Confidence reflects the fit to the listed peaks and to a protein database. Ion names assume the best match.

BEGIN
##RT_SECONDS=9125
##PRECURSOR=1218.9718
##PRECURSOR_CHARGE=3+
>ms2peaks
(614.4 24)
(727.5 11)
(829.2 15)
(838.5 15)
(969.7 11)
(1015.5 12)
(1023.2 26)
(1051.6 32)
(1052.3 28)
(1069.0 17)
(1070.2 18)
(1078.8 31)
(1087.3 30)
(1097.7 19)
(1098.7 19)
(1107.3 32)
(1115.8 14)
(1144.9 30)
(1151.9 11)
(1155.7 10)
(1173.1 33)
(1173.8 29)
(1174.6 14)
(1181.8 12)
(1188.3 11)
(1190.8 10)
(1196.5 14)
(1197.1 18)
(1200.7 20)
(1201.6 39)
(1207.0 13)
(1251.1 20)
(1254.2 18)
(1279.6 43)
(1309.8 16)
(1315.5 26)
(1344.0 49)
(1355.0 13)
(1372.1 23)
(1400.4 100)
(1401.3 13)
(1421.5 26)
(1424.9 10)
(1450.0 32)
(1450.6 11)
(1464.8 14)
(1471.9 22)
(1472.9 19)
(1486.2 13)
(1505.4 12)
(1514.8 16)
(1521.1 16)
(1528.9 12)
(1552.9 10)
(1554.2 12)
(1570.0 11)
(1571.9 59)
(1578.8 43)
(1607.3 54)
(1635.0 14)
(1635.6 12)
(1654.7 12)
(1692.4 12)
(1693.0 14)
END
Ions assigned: 614.4 y5; 727.5 y6 +L; 969.7 y8 +LE; 1471.9 y12; 1052.3 y17++; 1173.8 y19++ +DQ; 1450.0 y24++; 1514.8 y25++ +E; 1571.9 y26++ +N; 1607.3 y27++ +A; 1097.7 b11; 1196.5 b12 +V; 1309.8 b13 +I; 1424.9 b14 +D; 1552.9 b15 +Q; 1400.4 b25++; 1464.8 b26++ +E; 1521.1 b27++ +L; 1570.0 b28++ +P; 1107.3 y18-H2O++; 838.5 y7-H2O or b9-NH3; 1279.6 y21++ or b23++; 1344.0 b24++ or y22++; 1472.9 y12 13C
Proposed sequence: GGVDLANEVLEVIDQPNSFK(+58.01)PLYELELPLEQK [more likely than not]
Neutral mass: 3653.894 Da

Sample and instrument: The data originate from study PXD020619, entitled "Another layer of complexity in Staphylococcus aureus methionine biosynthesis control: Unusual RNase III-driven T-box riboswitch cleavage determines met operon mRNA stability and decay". The sample was taken from Staphylococcus aureus subsp. aureus str. Newman. Experimental condition: strain: Newman; material: cells; medium: chemically defined medium without methionine; treatment: methionine addition after methionine deprivation; dose: 10 mM methionine; time: 240 min after methionine addition; method: Orbitrap Elite, label-free. Proteins were cut into peptides with trypsin. Ion dissociation was performed by CID. Fragment m/z values are accurate only to about 0.5.